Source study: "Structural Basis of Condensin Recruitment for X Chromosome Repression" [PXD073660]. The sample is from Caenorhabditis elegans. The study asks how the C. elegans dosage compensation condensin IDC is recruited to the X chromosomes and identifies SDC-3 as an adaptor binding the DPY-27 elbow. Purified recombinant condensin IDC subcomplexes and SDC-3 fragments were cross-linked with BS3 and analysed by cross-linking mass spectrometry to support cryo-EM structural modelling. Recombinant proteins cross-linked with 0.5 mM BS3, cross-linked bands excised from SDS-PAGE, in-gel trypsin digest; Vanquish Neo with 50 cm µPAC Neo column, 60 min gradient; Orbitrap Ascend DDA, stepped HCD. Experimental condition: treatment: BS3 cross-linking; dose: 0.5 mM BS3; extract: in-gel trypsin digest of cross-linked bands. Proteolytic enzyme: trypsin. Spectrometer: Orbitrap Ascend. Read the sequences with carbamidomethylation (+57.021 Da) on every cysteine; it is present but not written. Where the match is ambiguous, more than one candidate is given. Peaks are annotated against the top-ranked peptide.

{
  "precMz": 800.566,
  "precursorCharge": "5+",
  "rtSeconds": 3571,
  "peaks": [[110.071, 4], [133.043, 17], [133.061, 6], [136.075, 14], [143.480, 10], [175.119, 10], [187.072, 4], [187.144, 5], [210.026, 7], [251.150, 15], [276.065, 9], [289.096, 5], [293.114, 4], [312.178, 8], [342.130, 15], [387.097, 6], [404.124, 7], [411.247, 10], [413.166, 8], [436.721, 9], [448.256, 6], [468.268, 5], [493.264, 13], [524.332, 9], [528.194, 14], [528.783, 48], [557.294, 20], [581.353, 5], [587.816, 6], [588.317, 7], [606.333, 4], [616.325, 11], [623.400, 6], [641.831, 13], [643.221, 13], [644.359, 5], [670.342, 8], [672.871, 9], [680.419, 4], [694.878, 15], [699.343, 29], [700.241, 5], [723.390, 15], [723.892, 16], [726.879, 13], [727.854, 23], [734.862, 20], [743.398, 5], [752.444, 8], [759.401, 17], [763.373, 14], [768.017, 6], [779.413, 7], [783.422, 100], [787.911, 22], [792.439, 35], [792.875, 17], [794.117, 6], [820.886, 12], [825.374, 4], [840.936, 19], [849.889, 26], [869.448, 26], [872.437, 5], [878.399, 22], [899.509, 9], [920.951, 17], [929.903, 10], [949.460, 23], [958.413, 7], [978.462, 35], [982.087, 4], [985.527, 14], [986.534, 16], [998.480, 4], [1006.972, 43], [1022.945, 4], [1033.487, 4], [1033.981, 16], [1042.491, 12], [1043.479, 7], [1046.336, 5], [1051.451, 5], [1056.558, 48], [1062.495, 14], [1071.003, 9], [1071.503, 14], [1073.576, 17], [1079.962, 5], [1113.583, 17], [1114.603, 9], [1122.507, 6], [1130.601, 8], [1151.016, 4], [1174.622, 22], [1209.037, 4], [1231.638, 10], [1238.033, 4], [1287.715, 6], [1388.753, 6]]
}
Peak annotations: nothing assigned
What it could be: unknown
Precursor neutral mass: 3997.794 Da